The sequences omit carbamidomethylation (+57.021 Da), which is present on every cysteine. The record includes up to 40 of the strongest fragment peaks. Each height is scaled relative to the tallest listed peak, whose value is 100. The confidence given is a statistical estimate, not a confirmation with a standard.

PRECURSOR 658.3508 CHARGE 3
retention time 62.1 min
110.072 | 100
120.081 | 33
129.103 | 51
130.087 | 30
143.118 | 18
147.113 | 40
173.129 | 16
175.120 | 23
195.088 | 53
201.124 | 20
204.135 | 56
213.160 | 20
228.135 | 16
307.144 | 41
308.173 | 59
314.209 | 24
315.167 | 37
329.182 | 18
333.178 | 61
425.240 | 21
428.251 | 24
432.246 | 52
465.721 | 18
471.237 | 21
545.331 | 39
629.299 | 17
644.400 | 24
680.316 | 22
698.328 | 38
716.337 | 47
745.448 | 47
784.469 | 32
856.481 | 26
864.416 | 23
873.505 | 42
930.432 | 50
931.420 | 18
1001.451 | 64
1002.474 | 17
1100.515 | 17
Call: GHLYGTSVDAVQTVLVEGK, 99%
Mods: none
Precursor mass error: +2.0 ppm
Intensity explained: 75%
Cleavages seen: 13 of 18
From protein: MAGUK p55 subfamily member 4 (MPP4, Q96JB8)
Neutral mass: 1972.031 Da
Assigned peaks: 110.072: immonium H, 129.103: y1-18, 130.087: y1-17, 147.113: y1, 173.129: internal-TV-28, 195.088: b2, 201.124: internal-TV, 204.135: y2, 213.160: internal-VL, 228.135: internal-VQ, 308.173: b3, 314.209: internal-TVL, 315.167: y3-18, 329.182: internal-VQT, 333.178: y3, 428.251: y8-18^2, 432.246: y4, 465.721: b9^2, 471.237: b4, 545.331: y5, 644.400: y6, 698.328: b7-18, 716.337: b7, 745.448: y7, 856.481: y8-17, 873.505: y8, 930.432: b9

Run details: The sample derives from Homo sapiens. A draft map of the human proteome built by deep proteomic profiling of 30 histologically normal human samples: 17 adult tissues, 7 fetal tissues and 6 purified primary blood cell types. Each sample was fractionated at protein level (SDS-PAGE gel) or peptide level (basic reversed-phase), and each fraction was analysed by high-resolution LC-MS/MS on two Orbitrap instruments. Experimental condition: clinical group: histologically normal; time: adult; material: retina; extract: SDS-PAGE gel protein fractionation; method: gel fractionation, LTQ Orbitrap Elite; fraction: 10. Enzyme: trypsin. Dissociation method: HCD.